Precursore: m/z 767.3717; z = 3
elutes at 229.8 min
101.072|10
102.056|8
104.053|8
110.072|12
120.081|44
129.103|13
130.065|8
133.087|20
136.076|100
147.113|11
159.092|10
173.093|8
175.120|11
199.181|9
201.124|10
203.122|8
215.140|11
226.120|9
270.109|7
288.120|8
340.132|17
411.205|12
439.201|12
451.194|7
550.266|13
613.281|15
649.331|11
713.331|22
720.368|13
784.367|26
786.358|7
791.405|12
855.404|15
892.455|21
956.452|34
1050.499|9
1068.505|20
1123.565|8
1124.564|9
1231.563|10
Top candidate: QPMVPESLADYITAAYVEM(+15.99)R
Confidence: confident, 99%
Elemental formula: C101H158N24O33S2
Theoretical neutral mass: 2299.0865 Da
Mass error: +3.0 ppm
Residues whose order the peaks leave open: Q1-P2, M3-D10, E18-M19
Identified fragments:
mz,ion
101.072,a1
102.056,imm E
104.053,imm M
136.076,imm Y
173.093,internal TA
175.120,y1
201.124,internal SL
215.140,internal IT
226.120,b2
340.132,b3-NH3
439.201,b4-NH3
451.194,y3
550.266,y4
613.281,internal PESLAD
649.331,y5-CH4SO
713.331,y5
720.368,y6-CH4SO
784.367,y6
791.405,y7-CH4SO
855.404,y7
892.455,y8-CH4SO
956.452,y8
1050.499,b10-H2O
1068.505,b10
1231.563,b11

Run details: The biological source of the sample is Homo sapiens. Experimental condition: material: cell line; strain: TOV112D. Digestion enzyme: trypsin. The method of fragmentation was HCD.